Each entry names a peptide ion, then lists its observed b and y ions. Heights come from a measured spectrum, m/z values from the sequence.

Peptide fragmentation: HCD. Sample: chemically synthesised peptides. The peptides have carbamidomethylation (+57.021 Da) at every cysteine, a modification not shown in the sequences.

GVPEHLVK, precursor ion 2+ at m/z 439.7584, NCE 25
147.113;24 = y1+|157.097;76 = b2+|
246.181;9 = y2+|359.265;6 = y3+|
361.713;999 = y6++|411.248;2 = y7++|
496.324;30 = y4+|625.367;21 = y5+|
633.336;5 = b6+|722.420;424 = y6+|
732.404;9 = b7+

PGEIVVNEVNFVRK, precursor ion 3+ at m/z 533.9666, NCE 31
147.113;263 = y1+|155.081;387 = b2+|
284.124;629 = b3+|303.214;82 = y2+|
332.200;102 = y5++|381.735;191 = y6++|
397.208;547 = b4+|402.282;153 = y3+|
446.256;70 = y7++|496.277;772 = b5+|
503.277;199 = y8++|549.351;273 = y4+|
552.812;147 = y9++|595.345;259 = b6+|
602.346;244 = y10++|658.888;86 = y11++|
663.394;999 = y5+|709.388;208 = b7+|
723.409;86 = y12++|751.920;254 = y13++|
762.462;372 = y6+|838.430;262 = b8+|
891.505;144 = y7+|1005.548;210 = y8+|
1104.616;69 = y9+

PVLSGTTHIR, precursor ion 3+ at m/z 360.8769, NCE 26
175.119;326 = y1+|197.128;445 = b2+|
213.135;178 = y3++|263.658;152 = y4++|
288.203;247 = y2+|314.182;94 = y5++|
342.693;248 = y6++|386.209;754 = y7++|
425.262;332 = y3+|442.751;766 = y8++|
492.285;179 = y9++|526.310;261 = y4+|
627.357;98 = y5+|684.379;555 = y6+|
771.411;999 = y7+|884.495;71 = y8+

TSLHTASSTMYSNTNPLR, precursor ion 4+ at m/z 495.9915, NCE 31
175.119;280 = y1+|189.087;228 = b2+|
193.132;227 = y3++|288.203;278 = y2+|
385.256;999 = y3+|439.230;186 = b4+|
499.299;136 = y4+|540.278;127 = b5+|
611.315;168 = b6+|698.347;251 = b7+|
714.389;73 = y6+|785.379;152 = b8+|
801.421;123 = y7+|886.427;117 = b9+|
1017.467;68 = b10+

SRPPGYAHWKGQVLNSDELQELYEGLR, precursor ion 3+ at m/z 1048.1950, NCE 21
175.119;248 = y1+|244.140;460 = b2+|
288.203;115 = y2+|345.224;487 = y3+|
474.267;174 = y4+|526.757;205 = b9++|
590.804;955 = b10++|619.315;146 = b11++|
637.330;318 = y5+|683.344;483 = b12++|
729.368;155 = b7+|732.878;820 = b13++|
750.414;241 = y6+|789.420;999 = b14++|
846.442;532 = b15++|866.427;397 = b8+|
879.457;279 = y7+|889.958;255 = b16++|
947.471;637 = b17++|1007.516;368 = y8+|
1011.993;353 = b18++|1046.039;295 = y18++|
1052.506;298 = b9+|1068.535;488 = b19++|
1120.600;244 = y9+|1132.564;233 = b20++|
1139.079;283 = y19++|1180.601;258 = b10+|
1197.085;204 = b21++|1207.609;106 = y20++|
1249.642;427 = y10+|1253.627;126 = b22++|
1364.669;199 = y11+|1365.681;105 = b12+|
1399.680;164 = b24++|1450.222;299 = y25++|
1451.701;407 = y12+|1464.750;178 = b13+|
1565.744;303 = y13+|1678.828;290 = y14+|
1778.909;103 = b16+

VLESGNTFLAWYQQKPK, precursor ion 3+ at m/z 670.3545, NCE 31
147.113;180 = y1+|213.160;999 = b2+|
244.166;663 = y2+|342.202;142 = b3+|
372.261;212 = y3+|500.319;104 = y4+|
524.782;69 = y8++|581.324;41 = y9++|
628.378;157 = y5+|654.859;99 = y10++|
705.382;142 = y11++|762.404;118 = y12++|
790.915;258 = y13++|791.441;672 = y6+|
834.431;683 = y14++|848.415;83 = b8+|
898.952;783 = y15++|955.494;243 = y16++|
961.499;55 = b9+|977.520;483 = y7+|
1048.557;698 = y8+|1161.641;342 = y9+|
1308.710;235 = y10+|1409.758;79 = y11+